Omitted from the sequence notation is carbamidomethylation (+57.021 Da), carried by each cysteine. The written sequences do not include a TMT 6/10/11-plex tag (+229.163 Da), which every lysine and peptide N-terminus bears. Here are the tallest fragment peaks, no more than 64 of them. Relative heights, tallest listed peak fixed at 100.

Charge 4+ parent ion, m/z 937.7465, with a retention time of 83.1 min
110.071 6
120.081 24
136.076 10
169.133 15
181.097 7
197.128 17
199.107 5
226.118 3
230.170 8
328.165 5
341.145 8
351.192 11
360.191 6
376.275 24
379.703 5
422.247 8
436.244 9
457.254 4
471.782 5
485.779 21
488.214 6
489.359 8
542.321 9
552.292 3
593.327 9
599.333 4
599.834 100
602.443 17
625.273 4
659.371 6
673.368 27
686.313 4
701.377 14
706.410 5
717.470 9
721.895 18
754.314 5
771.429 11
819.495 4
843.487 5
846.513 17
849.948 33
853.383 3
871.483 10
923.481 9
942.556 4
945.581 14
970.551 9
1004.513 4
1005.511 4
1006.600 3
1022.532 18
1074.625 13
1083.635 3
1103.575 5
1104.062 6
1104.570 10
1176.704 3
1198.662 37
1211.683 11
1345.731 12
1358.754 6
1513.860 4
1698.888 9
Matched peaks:
  376.275 y(1) +K
  489.359 y(2) +I
  602.443 y(3) +L
  717.470 y(4) +D
  846.513 y(5) +E
  945.581 y(6) +V
  1074.625 y(7) +E
  1211.683 y(8) +H
  1358.754 y(9) +F
  1698.888 y(12) +PQD
  849.948 y(12)(2+)
  923.481 y(13)(2+) +F
  1022.532 y(15)(2+) +PT
  1104.062 y(16)(2+) +Y
  701.377 b(4)
  351.192 b(4)(2+)
  379.703 b(5)(2+) +G
  871.483 b(6) +I
  436.244 b(6)(2+)
  970.551 b(7) +V
  485.779 b(7)(2+)
  1083.635 b(8) +L
  542.321 b(8)(2+)
  1198.662 b(9) +D
  599.834 b(9)(2+)
  1345.731 b(10) +F
  673.368 b(10)(2+)
  721.895 b(11)(2+) +P
  771.429 b(12)(2+) +V
  843.487 a(6)
  942.556 a(7)
  169.133 int. PV-CO
  181.097 int. PT-H2O
  197.128 int. PV
  199.107 int. PT
  226.118 int. PQ
  341.145 int. PQD
  360.191 int. PVY
  488.214 int. FPQD
  625.273 int. PQDFH
  686.313 int. PTFPQD
  754.314 int. PQDFHE
  110.071 H immonium
  120.081 F immonium
  136.076 Y immonium
  230.170 cleaved tag
  1104.570 y(16)(2+) 13C
Assignment: RAEDGIVLDFPVYPTFPQDFHEVEDLIK
Confidence: 99%
Close rivals: n/a
PTMs: only the fixed ones
Chemical formula: C169[13C]8H265N37[15N]2O50
Calculated monoisotopic mass: 3746.9602 Da
Matched intensity: 89%
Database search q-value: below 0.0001
From protein: Phenazine biosynthesis-like domain-containing protein 1 (Pbld1, Q9DCG6)
Organism: Mus musculus
Stretches of unproven order: R1-D4, P14-T15, P17-D19

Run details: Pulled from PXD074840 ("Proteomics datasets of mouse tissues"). Taxon: Mus musculus. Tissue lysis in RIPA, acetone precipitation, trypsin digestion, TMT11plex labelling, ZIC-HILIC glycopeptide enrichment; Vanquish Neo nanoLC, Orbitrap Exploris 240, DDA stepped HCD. Sample conditions: strain: C57BL/6N; sex: male and female mixed in TMT set. The protease here was trypsin. Which instrument and fragmentation? Orbitrap Exploris 240 and HCD.